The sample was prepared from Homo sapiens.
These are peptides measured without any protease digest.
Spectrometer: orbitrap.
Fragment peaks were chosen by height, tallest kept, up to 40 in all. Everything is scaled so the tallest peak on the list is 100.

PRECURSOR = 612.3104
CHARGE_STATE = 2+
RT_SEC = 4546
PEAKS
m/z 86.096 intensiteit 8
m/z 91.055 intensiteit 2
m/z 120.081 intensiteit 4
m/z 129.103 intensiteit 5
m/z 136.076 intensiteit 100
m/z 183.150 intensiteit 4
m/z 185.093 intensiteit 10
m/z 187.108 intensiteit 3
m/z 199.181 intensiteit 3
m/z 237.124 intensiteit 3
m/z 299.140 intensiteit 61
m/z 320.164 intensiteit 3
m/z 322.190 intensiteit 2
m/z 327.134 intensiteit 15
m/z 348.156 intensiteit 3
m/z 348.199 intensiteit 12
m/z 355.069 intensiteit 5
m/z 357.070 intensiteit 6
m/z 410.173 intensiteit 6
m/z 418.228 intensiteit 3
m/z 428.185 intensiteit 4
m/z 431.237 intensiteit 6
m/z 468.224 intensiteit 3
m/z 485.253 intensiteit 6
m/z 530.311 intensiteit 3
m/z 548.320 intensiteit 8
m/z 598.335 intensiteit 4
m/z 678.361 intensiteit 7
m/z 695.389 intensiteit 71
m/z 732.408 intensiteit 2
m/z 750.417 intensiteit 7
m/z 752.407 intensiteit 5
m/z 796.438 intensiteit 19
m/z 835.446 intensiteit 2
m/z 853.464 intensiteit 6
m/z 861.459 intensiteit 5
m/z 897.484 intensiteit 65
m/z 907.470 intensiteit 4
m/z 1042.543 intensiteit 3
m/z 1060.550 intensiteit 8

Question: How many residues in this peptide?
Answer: A total of 9 residues.

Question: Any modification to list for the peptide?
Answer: No modifications to list.

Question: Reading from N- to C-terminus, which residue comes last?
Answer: Phenylalanine, i.e. F.

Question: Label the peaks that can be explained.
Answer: y(2) +RF at 322.190; y(3) +Y at 485.253; y(4) +I at 598.335; y(5) +P at 695.389; y(5)++ at 348.199; y(6) +T at 796.438; y(7) +T at 897.484; y(8) +Y at 1060.550; b(2) +YY at 327.134; b(3) +T at 428.185; y(3)-NH3 at 468.224; y(5)-NH3 at 678.361; y(8)-H2O at 1042.543; b(3)-H2O at 410.173; a(2) at 299.140; internal PIYR at 530.311; Imm-L/I at 86.096; Imm-F at 120.081; Imm-Y at 136.076

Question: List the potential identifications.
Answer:
- YYTTPIYRF (near certain)

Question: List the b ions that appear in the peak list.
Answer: b2 and b3.

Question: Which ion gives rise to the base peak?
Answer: At m/z 136.076 the ion is Imm-Y, which denotes the immonium ion of tyrosine.

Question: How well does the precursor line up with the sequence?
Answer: Calculation gives m/z 612.3084, hence an error of +3.3 ppm.

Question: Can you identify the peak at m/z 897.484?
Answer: You are looking at y(7) at m/z 897.484, which corresponds to the last 7 residues (TTPIYRF), charge 1+.